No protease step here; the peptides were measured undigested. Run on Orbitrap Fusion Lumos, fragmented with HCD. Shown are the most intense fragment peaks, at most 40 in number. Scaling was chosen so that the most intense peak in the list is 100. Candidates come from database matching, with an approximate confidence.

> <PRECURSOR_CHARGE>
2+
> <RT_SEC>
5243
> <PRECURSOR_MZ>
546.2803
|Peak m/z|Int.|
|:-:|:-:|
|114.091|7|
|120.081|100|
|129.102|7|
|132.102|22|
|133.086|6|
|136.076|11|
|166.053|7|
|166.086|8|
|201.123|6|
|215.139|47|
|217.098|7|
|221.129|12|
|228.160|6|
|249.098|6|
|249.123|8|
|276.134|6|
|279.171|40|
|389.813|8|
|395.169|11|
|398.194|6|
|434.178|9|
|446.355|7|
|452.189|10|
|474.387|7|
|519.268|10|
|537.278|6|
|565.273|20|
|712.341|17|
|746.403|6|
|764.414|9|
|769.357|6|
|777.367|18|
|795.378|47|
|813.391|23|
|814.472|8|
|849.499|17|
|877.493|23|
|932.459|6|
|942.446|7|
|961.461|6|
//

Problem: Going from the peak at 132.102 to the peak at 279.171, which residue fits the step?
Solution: The residue matching the gap of 147.069 is phenylalanine (F), residue mass 147.068.

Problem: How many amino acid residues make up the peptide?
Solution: Number of residues: 9.

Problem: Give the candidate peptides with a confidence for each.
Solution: EHQGIFTFL
Chance of being right: 0.99

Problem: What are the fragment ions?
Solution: 132.102 [y1], 279.171 [y2], 395.169 [b3], 452.189 [b4], 565.273 [b5], 712.341 [b6], 813.391 [b7], 114.091 [y1-H2O], 249.098 [b2-H2O], 434.178 [b4-H2O], 795.378 [b7-H2O], 398.194 [b7-H2O++], 942.446 [b8-H2O], 537.278 [precursor-H2O++], 221.129 [int(FT-CO)], 249.123 [int(FT)], 120.081 [immonium F]

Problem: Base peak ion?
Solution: The peak at m/z 120.081 comes from immonium F, that is, the immonium ion of phenylalanine.

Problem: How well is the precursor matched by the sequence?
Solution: The deviation from the calculated m/z of 546.2796 is +1.2 ppm.